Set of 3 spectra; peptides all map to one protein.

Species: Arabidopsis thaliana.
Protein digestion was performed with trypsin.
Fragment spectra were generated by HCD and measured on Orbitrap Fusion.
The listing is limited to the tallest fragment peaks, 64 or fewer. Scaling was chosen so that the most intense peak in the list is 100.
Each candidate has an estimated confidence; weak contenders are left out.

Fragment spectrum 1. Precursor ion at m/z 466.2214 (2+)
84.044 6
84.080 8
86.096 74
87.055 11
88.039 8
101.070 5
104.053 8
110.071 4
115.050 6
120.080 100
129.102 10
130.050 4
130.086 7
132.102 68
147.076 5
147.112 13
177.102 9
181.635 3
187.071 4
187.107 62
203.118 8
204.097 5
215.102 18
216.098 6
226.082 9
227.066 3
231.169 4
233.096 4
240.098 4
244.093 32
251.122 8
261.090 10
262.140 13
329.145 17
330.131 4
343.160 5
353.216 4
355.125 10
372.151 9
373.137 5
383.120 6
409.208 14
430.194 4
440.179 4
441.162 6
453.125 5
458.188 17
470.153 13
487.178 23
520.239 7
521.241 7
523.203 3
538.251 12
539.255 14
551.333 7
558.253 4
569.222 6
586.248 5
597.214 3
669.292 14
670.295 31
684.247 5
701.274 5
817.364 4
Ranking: {"DVNEQDVL": "99%"}
Ions assigned:
mz,ion
86.096,Imm-L/I
132.102,y1
187.107,a2
487.178,int. NEQD
215.102,b2
329.145,b3
458.188,b4
87.055,Imm-N
355.125,int. EQD-H2O
372.151,int. NEQ
88.039,a1
569.222,b5-NH3
84.044,Imm-E-H2O
441.162,b4-NH3
701.274,b6
101.070,Imm-Q
586.248,b5
684.247,b6-NH3
373.137,int. EQD
343.160,int. VNE
440.179,b4-H2O
430.194,a4
558.253,a5
231.169,y2

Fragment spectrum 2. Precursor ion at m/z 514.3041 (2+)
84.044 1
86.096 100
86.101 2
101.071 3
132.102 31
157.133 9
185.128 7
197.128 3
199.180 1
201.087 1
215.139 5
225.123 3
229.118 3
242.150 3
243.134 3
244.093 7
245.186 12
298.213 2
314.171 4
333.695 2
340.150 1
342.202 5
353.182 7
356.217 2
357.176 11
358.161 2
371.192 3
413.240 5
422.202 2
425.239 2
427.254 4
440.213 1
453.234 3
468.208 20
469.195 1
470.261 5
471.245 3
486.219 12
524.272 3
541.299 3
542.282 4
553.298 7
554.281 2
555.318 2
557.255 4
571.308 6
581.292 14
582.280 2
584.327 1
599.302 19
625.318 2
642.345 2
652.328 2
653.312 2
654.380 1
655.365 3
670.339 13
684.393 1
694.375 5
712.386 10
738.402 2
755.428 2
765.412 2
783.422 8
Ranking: {"ELQDIIAIL": "99%"}
Ions assigned:
mz,ion
86.096,Imm-L/I
132.102,y1
468.208,b4-H2O
599.302,b5
581.292,b5-H2O
486.219,b4
245.186,y2
357.176,int. LQD
712.386,b6
157.133,int. IA-CO
783.422,b7
185.128,int. IA
353.182,b3-H2O
244.093,int. QD
571.308,a5
470.261,int. LQDI
694.375,b6-H2O
215.139,a2
413.240,int. DIIA
342.202,int. DII
243.134,b2
101.071,Imm-Q
371.192,b3
225.123,b2-H2O
229.118,int. DI
242.150,int. LQ
765.412,b7-H2O
298.213,y3-H2O
755.428,a7
582.280,b5-NH3
84.044,Imm-E-H2O
469.195,b4-NH3
684.393,a6

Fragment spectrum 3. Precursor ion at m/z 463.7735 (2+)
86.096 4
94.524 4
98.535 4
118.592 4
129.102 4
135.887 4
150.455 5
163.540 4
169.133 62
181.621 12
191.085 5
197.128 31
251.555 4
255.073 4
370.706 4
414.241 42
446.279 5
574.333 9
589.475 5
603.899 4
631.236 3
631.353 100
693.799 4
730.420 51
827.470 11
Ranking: {"VPVGGATLGR": "99%"}
Ions assigned:
mz,ion
631.353,y7
169.133,a2
730.420,y8
414.241,y9(2+)
197.128,b2
827.470,y9
574.333,y6
446.279,y4
86.096,Imm-L/I

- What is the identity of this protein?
  ATP synthase subunit beta, chloroplastic (atpB, P19366).

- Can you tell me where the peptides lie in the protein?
  VPVGGATLGR (100-109), DVNEQDVL (262-269), ELQDIIAIL (400-408).

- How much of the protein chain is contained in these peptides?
  Out of 498 residues, 27; that is 5%.